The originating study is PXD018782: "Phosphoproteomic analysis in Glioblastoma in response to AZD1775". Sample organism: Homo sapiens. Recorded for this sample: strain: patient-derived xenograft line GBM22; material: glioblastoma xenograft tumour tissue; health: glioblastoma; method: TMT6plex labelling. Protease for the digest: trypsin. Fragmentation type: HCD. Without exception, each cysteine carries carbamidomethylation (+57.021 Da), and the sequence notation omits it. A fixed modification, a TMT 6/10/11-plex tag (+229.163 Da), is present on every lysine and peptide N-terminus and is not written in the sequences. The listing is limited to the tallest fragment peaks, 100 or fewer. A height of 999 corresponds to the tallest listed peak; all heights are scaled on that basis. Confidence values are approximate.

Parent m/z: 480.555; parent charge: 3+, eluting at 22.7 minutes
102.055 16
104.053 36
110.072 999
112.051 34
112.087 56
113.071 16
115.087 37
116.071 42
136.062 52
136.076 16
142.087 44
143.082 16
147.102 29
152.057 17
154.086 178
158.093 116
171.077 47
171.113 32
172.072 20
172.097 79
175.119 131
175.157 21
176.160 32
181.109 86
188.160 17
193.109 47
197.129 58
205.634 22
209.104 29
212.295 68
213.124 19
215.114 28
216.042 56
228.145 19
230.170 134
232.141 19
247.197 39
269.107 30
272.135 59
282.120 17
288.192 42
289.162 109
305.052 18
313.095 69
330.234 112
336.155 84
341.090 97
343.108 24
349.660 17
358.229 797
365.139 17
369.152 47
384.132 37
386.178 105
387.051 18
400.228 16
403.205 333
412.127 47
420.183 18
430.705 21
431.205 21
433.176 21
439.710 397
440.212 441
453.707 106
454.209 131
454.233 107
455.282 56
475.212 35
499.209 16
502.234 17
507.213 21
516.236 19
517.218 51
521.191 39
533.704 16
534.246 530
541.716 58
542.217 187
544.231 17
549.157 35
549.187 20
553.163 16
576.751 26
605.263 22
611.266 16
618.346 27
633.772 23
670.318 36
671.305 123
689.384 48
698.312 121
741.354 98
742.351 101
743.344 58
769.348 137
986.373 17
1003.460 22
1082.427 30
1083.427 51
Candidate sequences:
1) QPY[+79.9663]AHMNGGR: very high
Modified residues: phosphorylation on Y3
Calculated monoisotopic mass: 1438.6380 Da
Matched intensity: 61%
Bond coverage: 9 of 9
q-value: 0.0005
Source protein: Insulin-like growth factor 1 receptor (IGF1R, P08069)
Protein positions: 1344-1353
Protein's organism: Homo sapiens
Order not shown by the fragments: none
Fragment ions: 104.053 M immonium, 110.072 H immonium, 112.087 R-NH3 immonium, 136.076 Y immonium, 158.093 y1-NH3, 172.072 NG internal, 175.119 y1, 181.109 AH-CO internal, 209.104 AH internal, 215.114 y2-NH3, 216.042 Y(ph) immonium, 230.170 cleaved tag, 232.141 y2, 269.107 HM internal, 272.135 y3-NH3, 289.162 y3, 313.095 PY[+79.9663]-CO internal, 330.234 a1, 336.155 y6++, 341.090 PY[+79.9663] internal, 358.229 b1, 386.178 y4-NH3, 403.205 y4, 412.127 PY[+79.9663]A internal, 453.707 b5++, 455.282 b2, 517.218 y5-NH3, 534.246 y5, 541.716 y9++, 549.187 PY[+79.9663]AH internal, 670.318 a3, 671.305 y6, 698.312 b3, 741.354 a4, 769.348 b4, 1082.427 y9